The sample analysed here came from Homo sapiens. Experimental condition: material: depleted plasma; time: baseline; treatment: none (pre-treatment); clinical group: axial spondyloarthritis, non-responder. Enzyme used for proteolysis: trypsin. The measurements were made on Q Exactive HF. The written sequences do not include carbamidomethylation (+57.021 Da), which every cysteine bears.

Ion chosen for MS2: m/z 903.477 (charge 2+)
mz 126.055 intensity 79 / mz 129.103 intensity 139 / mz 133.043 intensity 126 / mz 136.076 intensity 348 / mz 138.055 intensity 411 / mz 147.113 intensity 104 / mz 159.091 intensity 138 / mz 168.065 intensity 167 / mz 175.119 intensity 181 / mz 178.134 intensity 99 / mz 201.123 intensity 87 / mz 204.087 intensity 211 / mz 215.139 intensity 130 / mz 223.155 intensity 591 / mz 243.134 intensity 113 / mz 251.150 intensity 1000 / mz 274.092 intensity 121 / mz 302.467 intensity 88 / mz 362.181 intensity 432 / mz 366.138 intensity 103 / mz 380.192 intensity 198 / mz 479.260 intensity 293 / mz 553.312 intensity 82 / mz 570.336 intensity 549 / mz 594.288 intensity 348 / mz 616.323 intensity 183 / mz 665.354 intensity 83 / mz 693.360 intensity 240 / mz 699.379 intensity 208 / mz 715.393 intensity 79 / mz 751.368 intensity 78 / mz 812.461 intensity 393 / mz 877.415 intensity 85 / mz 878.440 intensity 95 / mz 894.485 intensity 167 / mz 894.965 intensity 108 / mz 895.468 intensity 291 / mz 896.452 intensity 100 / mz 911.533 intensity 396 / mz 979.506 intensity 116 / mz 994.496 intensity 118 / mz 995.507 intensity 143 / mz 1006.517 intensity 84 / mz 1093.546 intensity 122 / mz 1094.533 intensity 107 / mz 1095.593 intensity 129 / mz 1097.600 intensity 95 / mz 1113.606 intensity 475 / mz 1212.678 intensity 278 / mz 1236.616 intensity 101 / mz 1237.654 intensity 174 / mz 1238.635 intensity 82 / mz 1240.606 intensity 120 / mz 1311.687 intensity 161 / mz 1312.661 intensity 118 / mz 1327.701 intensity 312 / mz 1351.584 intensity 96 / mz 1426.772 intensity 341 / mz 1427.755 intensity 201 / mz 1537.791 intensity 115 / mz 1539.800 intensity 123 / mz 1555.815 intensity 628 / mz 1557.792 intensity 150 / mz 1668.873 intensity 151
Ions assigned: {"175.119": "y1 +R", "570.336": "y5", "699.379": "y6 +E", "812.461": "y7 +I", "911.533": "y8 +V", "1113.606": "y9 +W[+15.9949]", "1212.678": "y10 +V", "1327.701": "y11 +D", "1426.772": "y12 +V", "1555.815": "y13 +E", "251.150": "b2 +HL", "380.192": "b3 +E", "479.260": "b4 +V", "594.288": "b5 +D", "693.360": "b6 +V", "994.496": "b8 +W[+15.9949]V", "1236.616": "b10 +IE", "553.312": "y5-NH3", "1095.593": "y9-H2O", "1537.791": "y13-H2O", "362.181": "b3-H2O", "877.415": "b7-H2O", "751.368": "b13-NH3(2+)", "223.155": "a2", "894.485": "prec-H2O(2+)", "894.965": "prec-NH3(2+)", "215.139": "internal LE-CO", "243.134": "internal LE", "159.091": "imm W", "995.507": "b8 iso1"}
Interpretation: HLEVDVW[+15.9949]VIEPQGLR
Estimated probability: 0.90
Modified residues: oxidation on W7; Molecular formula: C82H128N22O24; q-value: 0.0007; Protein: Inter-alpha-trypsin inhibitor heavy chain H2 (ITIH2, P19823); Species: Homo sapiens; Observed mass: 1804.939 Da; Residues the ladder does not order: H1-L2, P11-L14